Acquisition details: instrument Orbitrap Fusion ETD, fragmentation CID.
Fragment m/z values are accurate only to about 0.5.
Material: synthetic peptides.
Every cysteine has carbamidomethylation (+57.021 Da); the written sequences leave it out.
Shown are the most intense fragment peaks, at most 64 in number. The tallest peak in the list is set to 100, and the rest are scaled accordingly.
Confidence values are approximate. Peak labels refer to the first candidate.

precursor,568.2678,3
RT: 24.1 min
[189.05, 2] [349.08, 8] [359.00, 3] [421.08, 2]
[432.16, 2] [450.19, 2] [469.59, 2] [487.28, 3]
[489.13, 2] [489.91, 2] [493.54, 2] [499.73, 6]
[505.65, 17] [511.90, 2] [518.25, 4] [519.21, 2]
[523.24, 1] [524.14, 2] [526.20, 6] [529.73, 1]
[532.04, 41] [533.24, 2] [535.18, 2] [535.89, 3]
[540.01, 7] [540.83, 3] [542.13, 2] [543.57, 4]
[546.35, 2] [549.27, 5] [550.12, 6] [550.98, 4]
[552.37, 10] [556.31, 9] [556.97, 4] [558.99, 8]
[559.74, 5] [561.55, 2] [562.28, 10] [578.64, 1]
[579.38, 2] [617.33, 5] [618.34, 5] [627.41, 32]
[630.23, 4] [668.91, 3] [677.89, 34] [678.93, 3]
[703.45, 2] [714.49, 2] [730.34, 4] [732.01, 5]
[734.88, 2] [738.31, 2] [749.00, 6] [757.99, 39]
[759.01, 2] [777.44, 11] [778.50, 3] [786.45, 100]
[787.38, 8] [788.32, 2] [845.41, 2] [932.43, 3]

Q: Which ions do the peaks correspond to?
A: 189.05: b2, 349.08: b3, 450.19: b4, 487.28: b9 2+, 505.65: y14 3+, 518.25: y5, 519.21: y5 M+1, 562.28: precursor-H2O 3+, 617.33: y6, 627.41: y12 2+, 677.89: y13 2+, 730.34: y7, 757.99: y14 2+, 777.44: y15-H2O 2+, 786.45: y15 2+, 845.41: y8, 932.43: y9

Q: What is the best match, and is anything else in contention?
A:
  MGCTPSHSDLVNSVAK | 0.99

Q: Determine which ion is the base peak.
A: Peak m/z 786.45 -> y15 2+: the last 15 residues (GCTPSHSDLVNSVAK), charge 2+.

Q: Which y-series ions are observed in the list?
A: y5, y6, y7, y8, y9, y12, y13, y14 and y15.